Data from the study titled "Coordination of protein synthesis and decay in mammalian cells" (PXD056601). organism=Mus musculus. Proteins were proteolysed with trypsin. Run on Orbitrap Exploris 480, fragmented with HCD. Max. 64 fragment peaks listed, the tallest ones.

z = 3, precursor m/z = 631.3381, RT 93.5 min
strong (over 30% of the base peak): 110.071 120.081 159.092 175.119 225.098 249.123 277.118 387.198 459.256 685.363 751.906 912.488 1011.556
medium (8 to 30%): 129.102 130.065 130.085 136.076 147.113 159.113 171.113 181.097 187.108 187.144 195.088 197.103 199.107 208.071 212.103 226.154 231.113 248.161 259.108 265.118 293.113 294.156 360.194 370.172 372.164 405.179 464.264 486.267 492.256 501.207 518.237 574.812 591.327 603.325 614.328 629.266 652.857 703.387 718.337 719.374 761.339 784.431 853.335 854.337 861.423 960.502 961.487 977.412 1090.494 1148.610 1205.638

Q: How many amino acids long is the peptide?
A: 17 residues.

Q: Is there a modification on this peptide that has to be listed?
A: The answer is no.

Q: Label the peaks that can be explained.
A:
175.119,y_1
387.198,y_3
486.267,y_4
614.328,y_5
685.363,y_6
784.431,y_7
912.488,y_8
1011.556,y_9
1148.610,y_10
574.812,y_10++
1205.638,y_11
603.325,y_11++
652.857,y_12++
703.387,y_13++
751.906,y_14++
277.118,b_2
370.172,y_3-NH3
259.108,b_2-H2O
249.123,a_2
171.113,internal VA
181.097,internal PT-H2O
195.088,internal GH
199.107,internal PT
294.156,internal VGH
464.264,internal HVQV
492.256,internal PTVGH
591.327,internal PTVGHV
110.071,Imm-H
120.081,Imm-F

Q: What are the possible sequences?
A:
1. EFLPTVGHVQVAQVPDR	confident, 99%
Likely interfering peptide: SHFEQWGTLTDC[Carbamidomethyl]VVMRDPNTK (4+, m/z 631.04): y_1 147.113, b_2 225.098, y_2 248.161, b_3 372.164, y_4 459.256, b_4 501.207, b_5 629.266, y_7 861.423